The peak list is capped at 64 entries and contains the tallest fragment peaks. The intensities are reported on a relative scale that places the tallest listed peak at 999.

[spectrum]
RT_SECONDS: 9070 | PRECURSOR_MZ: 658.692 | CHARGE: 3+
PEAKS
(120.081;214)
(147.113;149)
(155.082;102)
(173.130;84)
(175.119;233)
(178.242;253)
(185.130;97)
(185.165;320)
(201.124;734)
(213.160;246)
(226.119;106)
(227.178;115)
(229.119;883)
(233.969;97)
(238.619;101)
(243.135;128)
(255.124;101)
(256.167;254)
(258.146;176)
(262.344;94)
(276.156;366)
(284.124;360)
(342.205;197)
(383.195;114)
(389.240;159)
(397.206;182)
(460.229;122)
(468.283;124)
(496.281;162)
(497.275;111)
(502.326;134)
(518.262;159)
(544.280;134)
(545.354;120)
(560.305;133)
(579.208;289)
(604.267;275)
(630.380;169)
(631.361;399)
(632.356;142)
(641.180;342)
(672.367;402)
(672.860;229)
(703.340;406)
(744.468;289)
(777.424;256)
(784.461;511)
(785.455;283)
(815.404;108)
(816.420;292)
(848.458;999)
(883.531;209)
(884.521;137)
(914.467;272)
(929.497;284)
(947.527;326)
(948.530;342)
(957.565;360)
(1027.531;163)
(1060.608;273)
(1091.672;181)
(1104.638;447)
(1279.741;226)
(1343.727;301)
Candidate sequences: {"VELAAFPGELVAM(+15.99)QLIEK": 0.99}
Mods: oxidation on M13; Formula: C90H148N20O27S; Theoretical neutral mass: 1973.0544 Da; Intensity explained: 55%; Bonds covered: 12 of 17; Protein: Eukaryotic translation initiation factor 3 subunit F (eif-3.F, Q18967); Location: 172-189; Organism: Caenorhabditis elegans; Observed mass: 1973.054 Da; Order not fixed by the main ion series: V1-E2, A4-F6, P7-E9
Peak identities:
  120.081 imm. F
  147.113 y1
  155.082 int PG
  185.130 int LA
  185.165 int LV-CO
  201.124 a2
  213.160 int LV
  227.178 int LI
  229.119 b2
  243.135 int EL
  256.167 int LAA
  258.146 y2-H2O
  276.156 y2
  284.124 int PGE
  342.205 b3
  389.240 y3
  496.281 int PGELV
  502.326 y4
  630.380 y5
  672.367 y12 2+
  777.424 y6
  784.461 y7-CH4SO
  848.458 y7
  883.531 y8-CH4SO
  914.467 b9
  947.527 y8
  948.530 y8 iso1
  1060.608 y9
  1343.727 y12

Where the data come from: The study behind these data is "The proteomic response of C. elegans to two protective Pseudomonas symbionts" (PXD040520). organism=Caenorhabditis elegans. About 1,500 worms per replicate were lysed with SDS/guanidinium buffer, sonicated with glass beads, reduced, alkylated and digested by SP3. Label-free DDA HCD nanoLC-MS/MS used a 2 h gradient on a 50 cm C18 column with an Orbitrap Fusion Lumos. Conditions of this sample: material: whole body; genotype: wild type; treatment: Escherichia coli OP50 (control); time: 12 h post L4 (young adult); medium: peptone-free medium plates. The protease used was trypsin. The peptide ions were fragmented by HCD; the mass spectrometer was Orbitrap Fusion Lumos.